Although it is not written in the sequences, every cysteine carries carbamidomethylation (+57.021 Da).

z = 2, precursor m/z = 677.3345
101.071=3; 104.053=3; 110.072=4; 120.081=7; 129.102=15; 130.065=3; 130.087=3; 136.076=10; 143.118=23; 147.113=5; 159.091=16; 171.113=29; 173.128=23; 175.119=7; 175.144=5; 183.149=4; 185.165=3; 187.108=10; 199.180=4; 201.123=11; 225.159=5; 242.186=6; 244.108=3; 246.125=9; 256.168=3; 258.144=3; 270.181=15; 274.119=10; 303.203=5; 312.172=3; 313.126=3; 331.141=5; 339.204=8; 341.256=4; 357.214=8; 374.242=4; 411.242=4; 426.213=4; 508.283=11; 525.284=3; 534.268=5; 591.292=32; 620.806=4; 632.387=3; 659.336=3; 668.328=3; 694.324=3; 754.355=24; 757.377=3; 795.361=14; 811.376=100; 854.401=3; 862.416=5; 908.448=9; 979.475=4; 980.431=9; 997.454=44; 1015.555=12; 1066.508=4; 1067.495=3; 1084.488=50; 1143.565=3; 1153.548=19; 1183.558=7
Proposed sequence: TVSSAITES(fo)FQR (0.65); or TVSSAIT(fo)ESFQR (0.05); or another sequence or form (0.30)
Observed mass: 1352.654 Da
Fragment matches, assuming the first: 173.128 is a2 | 1153.548 is y10 | 795.361 is y6 | 201.123 is b2 | 908.448 is y7 | 120.081 is imm(F) | 175.119 is y1 | 1066.508 is y9 | 979.475 is y8 | 101.071 is imm(Q) | 694.324 is y5 | 668.328 is precursor-H2O^2

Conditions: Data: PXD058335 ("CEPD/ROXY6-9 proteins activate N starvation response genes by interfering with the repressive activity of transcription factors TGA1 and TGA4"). Derived from Arabidopsis thaliana. Sample details: strain: Col-0; material: root; treatment: biotin 150 µM, 1 h; extract: streptavidin pull-down of biotinylated proteins. The proteins had been digested by trypsin. Instrument of acquisition: Q Exactive HF. Processing: isotope clusters collapsed and converted to charge 1; other peaks left as measured.